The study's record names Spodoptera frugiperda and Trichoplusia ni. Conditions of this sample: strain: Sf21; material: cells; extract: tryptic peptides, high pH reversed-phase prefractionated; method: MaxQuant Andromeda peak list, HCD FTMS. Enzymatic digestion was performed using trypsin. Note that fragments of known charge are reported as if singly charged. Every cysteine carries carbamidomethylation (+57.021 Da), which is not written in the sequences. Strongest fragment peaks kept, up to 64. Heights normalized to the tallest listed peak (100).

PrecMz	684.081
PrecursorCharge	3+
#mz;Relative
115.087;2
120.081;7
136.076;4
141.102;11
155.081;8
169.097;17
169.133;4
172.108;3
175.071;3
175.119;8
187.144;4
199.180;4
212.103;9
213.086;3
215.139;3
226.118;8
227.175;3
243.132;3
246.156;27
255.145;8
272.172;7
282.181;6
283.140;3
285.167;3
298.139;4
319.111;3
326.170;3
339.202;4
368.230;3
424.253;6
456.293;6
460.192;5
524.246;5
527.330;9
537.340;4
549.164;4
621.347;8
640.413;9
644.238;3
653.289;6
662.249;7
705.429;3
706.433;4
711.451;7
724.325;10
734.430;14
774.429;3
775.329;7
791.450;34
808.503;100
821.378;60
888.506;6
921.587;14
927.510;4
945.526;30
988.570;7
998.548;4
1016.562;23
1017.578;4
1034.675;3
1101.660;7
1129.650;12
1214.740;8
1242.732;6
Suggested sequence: QRPAPALGPGALLPALAALPR (confident)
Modified residues: none
Chemical formula: C94H160N28O23
Backbone bonds with an ion: 15 of 20
Neutral mass: 2049.221 Da
Residues whose order the peaks leave open: Q1-R2, P3-A6, A18-L19
Fragment assignments: 141.10: int(PA-CO) | 155.08: int(GP) | 169.10: int(PA) | 175.12: y1 | 199.18: int(LL-CO) | 212.10: int(GPG) | 226.12: int(PGA) | 227.18: int(LL) | 255.15: y2-NH3 | 272.17: y2 | 282.18: int(PAL) | 283.14: int(GPGA) | 285.17: b2 | 339.20: int(PALG) | 368.23: y3-NH3 | 424.25: int(PALAA) | 456.29: y4 | 527.33: y5 | 537.34: int(PALAAL) | 621.35: b6 | 640.41: y6 | 706.43: a7 | 711.45: y7 | 734.43: b7 | 774.43: b8-NH3 | 791.45: b8 | 808.50: y8 | 888.51: b9 | 921.59: y9 | 927.51: b10-H2O | 945.53: b10 | 988.57: a11 | 998.55: b11-H2O | 1016.56: b11 | 1034.68: y10 | 1101.66: a12 | 1129.65: b12 | 1214.74: a13 | 1242.73: b13